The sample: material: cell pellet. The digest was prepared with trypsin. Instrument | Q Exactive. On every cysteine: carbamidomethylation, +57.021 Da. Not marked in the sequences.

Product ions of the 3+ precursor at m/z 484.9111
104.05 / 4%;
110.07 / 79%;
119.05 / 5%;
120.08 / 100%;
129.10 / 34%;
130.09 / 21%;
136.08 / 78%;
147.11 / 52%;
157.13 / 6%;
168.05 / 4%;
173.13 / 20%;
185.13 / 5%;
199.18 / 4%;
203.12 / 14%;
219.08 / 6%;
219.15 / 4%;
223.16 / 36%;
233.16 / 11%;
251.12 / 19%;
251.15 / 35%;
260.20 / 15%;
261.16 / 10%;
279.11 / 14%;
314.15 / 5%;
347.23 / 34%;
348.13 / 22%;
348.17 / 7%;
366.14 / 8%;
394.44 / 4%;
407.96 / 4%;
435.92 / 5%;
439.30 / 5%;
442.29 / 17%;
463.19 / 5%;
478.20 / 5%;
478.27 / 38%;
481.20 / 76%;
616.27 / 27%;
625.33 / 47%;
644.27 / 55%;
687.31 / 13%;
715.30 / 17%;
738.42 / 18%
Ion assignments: 147.11 = y1+, 260.20 = y2+, 347.23 = y3+, 478.27 = y4+, 625.33 = y5+, 738.42 = y6+, 251.15 = b2+, 481.20 = b4+, 644.27 = b5+, 715.30 = b6+, 129.10 = y1-H2O+, 130.09 = y1-NH3+, 463.19 = b4-H2O+, 223.16 = a2+, 616.27 = a5+, 687.31 = a6+, 157.13 = int. AL-CO, 185.13 = int. AL, 219.08 = int. MS, 233.16 = int. LF-CO, 251.12 = int. FM-CO, 261.16 = int. LF, 279.11 = int. FM, 104.05 = Imm-M, 110.07 = Imm-H, 120.08 = Imm-F, 136.08 = Imm-Y
Peptide: HLDDYALFMSIK - 0.99
Molecular formula: C67H101N15O19S | Calculated monoisotopic mass: 1451.7119 Da | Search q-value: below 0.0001 | Protein: 4-alpha-glucanotransferase (HMPREF9195_01027, A0AA87NR54) | Neutral mass: 1451.711 Da